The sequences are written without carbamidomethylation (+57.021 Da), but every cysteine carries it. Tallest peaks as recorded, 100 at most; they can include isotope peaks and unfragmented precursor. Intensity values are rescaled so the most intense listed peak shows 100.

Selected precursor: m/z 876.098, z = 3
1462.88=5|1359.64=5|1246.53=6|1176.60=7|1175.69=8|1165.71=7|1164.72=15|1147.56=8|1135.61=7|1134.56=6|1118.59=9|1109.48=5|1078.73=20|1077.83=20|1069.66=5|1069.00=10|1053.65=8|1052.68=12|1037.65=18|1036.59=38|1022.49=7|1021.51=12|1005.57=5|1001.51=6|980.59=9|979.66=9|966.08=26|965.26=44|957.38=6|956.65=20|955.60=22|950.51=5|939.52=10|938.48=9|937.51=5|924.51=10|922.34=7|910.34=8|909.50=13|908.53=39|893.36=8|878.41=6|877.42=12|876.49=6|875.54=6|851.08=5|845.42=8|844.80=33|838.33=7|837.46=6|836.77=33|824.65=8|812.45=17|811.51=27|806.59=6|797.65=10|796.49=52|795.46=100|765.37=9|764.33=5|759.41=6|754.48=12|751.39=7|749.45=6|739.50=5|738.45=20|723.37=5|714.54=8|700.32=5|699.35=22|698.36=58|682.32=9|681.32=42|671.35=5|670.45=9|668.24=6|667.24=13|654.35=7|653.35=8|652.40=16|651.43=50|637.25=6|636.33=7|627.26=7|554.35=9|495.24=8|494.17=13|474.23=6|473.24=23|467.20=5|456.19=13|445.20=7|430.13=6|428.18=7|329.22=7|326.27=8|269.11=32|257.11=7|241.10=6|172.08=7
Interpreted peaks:
- y3 +GPR, 329.22
- y6 +GPA, 554.35
- y7 +P, 651.43
- y7^2, 326.27
- y8 +S, 738.45
- y9 +G, 795.46
- y10 +I, 908.53
- y11 +A, 979.66
- y12 +G, 1036.59
- y13 +Q, 1164.72
- y17^2, 759.41
- y19^2 +PG, 836.77
- y22^2 +P(+15.99)GS, 965.26
- y25^2 +PGA, 1077.83
- y26^2 +N, 1134.56
- b5, 473.24
- b7 +PG, 627.26
- b8 +A, 698.36
- b9 +P(+15.99), 811.51
- b11 +GS, 955.60
- b13 +PG, 1109.48
- b19^2, 824.65
- y13-NH3, 1147.56
- b5-NH3, 456.19
- b8-NH3, 681.32
- b11-H2O, 937.51
- b11-NH3, 938.48
- b20-H2O^2, 851.08
- b5 isotope, 474.23
- y7 isotope, 652.40
- b8-NH3 isotope, 682.32
- b8 isotope, 699.35
- y8 isotope, 739.50
- y9 isotope, 796.49
- b9 isotope, 812.45
- y10 isotope, 909.50
- y12 isotope, 1037.65
- y13 isotope, 1165.71
Rank 1: GFPGNPGAP(+15.99)GSPGPAGQQGAIGSPGPAGPR (confidence 0.65) / GFPGNPGAPGSP(+15.99)GPAGQQGAIGSPGPAGPR (confidence 0.10)
Too few site-determining ions to place the modification firmly.
Observed mass: 2625.272 Da

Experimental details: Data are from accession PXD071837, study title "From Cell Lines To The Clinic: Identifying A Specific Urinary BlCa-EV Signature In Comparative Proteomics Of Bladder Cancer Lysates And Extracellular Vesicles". Material from Homo sapiens was analysed. Digestion was done with trypsin. Acquisition: HCD on Orbitrap Eclipse. Expect fragment mass errors of up to 0.5 m/z.